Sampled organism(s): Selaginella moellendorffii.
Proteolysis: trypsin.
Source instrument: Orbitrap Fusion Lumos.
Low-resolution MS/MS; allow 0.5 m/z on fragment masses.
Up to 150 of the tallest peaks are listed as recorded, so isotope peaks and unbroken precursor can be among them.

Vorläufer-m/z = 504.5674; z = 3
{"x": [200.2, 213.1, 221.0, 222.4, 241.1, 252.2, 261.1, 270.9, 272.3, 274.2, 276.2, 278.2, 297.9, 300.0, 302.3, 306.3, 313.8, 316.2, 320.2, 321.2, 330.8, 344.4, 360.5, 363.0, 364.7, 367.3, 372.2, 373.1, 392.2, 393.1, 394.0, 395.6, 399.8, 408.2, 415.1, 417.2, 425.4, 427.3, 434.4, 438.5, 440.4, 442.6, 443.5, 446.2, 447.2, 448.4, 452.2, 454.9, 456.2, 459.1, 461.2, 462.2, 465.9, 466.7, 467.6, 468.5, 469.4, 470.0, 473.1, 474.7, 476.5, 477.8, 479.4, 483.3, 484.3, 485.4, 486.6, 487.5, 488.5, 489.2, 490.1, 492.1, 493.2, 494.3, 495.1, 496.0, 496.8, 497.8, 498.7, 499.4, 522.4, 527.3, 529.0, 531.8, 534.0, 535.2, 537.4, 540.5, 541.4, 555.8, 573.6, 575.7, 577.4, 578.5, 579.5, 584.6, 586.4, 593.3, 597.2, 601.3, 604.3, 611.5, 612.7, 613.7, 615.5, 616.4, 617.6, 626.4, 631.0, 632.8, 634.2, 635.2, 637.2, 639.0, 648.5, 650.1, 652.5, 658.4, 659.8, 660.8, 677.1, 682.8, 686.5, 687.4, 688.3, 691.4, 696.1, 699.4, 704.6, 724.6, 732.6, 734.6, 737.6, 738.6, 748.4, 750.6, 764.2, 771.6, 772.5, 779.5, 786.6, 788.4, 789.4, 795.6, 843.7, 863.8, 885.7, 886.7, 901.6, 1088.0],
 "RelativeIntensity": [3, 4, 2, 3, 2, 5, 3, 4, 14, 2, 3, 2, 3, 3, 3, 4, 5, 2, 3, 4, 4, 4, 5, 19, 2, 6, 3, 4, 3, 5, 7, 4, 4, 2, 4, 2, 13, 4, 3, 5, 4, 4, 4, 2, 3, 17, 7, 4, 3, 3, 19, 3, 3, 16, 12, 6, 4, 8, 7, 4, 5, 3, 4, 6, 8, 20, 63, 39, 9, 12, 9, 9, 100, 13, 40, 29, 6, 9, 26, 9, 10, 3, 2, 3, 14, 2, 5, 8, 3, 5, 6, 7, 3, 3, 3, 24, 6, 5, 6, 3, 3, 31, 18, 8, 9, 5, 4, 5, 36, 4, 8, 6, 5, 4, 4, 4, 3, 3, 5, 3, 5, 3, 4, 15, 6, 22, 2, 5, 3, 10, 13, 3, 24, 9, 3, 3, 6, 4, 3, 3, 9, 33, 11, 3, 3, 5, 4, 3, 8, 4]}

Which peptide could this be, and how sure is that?
NHDEYEIADHLR
Conf.: confident
Lower-ranked matches: n/a

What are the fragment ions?
486.6 -> b8++ | 631.0 -> y10++ | 788.4 -> b6 | 611.5 -> y5 | 498.7 -> parent-H2O+++ | 363.0 -> y6++ | 466.7 -> y11+++ | 425.4 -> y3 | 789.4 -> b6 isotope | 724.6 -> y6 | 522.4 -> y4-H2O | 540.5 -> y4 | 367.3 -> b3 | 252.2 -> b2 | 541.4 -> y4 isotope

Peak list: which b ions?
b2, b3, b6 and b8.